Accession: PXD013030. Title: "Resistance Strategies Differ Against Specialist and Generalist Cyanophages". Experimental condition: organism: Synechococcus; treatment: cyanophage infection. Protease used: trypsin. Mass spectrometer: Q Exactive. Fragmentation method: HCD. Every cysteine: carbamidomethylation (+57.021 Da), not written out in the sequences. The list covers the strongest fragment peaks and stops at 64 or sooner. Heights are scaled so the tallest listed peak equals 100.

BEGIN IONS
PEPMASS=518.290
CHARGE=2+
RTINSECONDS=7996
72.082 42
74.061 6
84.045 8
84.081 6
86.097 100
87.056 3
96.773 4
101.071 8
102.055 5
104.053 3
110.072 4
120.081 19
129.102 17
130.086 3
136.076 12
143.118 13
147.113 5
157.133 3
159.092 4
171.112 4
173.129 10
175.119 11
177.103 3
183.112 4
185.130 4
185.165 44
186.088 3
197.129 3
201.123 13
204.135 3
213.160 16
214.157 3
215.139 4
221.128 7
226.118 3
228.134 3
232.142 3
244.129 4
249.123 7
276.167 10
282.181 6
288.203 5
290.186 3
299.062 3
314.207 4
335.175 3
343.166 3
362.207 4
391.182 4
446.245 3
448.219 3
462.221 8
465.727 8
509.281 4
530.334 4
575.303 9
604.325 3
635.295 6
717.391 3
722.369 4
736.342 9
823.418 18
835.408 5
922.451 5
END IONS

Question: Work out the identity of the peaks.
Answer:
86.097 Imm-L/I
185.165 int. VL-CO
72.082 Imm-V
120.081 Imm-F
129.102 y1-H2O
213.160 int. VL
201.123 b2
173.129 a2
575.303 y5
462.221 y4
84.045 Imm-E-H2O
74.061 a1
84.081 Imm-K-NH3
147.113 y1
102.055 Imm-E
722.369 y6
314.207 b3
183.112 b2-H2O
509.281 parent-H2O++
130.086 y1-NH3

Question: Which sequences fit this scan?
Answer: TVLFIDEAK [0.98]

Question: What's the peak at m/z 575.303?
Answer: m/z 575.303 = y5; the last 5 residues (IDEAK), charge 1+.

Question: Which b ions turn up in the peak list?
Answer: b2 and b3.